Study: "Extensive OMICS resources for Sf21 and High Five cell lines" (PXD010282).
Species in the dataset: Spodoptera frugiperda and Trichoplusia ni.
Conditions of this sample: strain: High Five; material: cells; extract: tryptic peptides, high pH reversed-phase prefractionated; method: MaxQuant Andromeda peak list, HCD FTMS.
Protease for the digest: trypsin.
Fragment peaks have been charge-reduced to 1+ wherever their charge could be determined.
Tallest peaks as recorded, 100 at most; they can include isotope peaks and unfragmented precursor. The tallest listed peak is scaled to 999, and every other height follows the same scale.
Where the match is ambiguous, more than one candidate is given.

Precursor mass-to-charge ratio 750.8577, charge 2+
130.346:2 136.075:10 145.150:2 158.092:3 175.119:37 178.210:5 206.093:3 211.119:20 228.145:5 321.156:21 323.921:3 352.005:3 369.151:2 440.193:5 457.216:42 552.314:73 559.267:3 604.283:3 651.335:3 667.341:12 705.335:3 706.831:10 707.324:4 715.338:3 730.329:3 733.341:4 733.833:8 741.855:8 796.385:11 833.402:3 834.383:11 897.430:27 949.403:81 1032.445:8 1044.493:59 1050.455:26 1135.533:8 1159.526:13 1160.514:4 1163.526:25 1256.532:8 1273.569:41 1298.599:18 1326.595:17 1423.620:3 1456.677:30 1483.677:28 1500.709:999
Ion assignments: y1 +R (175.119), y4 +TIY (552.314), y5 +D (667.341), y6 +E (796.385), y7 +T (897.430), y8 +F (1044.493), y9 +D (1159.526), y10 +N (1273.569), y11++ +R (715.338), b2 +AR (228.145), b4 +ND (457.216), b5 +F (604.283), b6 +T (705.335), b7 +E (834.383), b8 +D (949.403), b9 +T (1050.455), b10 +I (1163.526), b11 +Y (1326.595), y1-NH3 (158.092), y2-NH3 (321.156), y10-NH3 (1256.532), y11-NH3++ (706.831), b2-NH3 (211.119), b4-NH3 (440.193), b9-H2O (1032.445), a10 (1135.533), a11 (1298.599), precursor-H2O++ (741.855), precursor (1500.709), immonium Y (136.075)
Proposed sequence: ARNDFTEDTIYR
Estimated confidence: confident
Alternatives: none
Formula: C64H97N19O23; Calculated monoisotopic mass: 1499.7005 Da; Bonds covered: 11 of 11; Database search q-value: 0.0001; Precursor neutral mass: 1499.701 Da; Residues the ladder does not order: none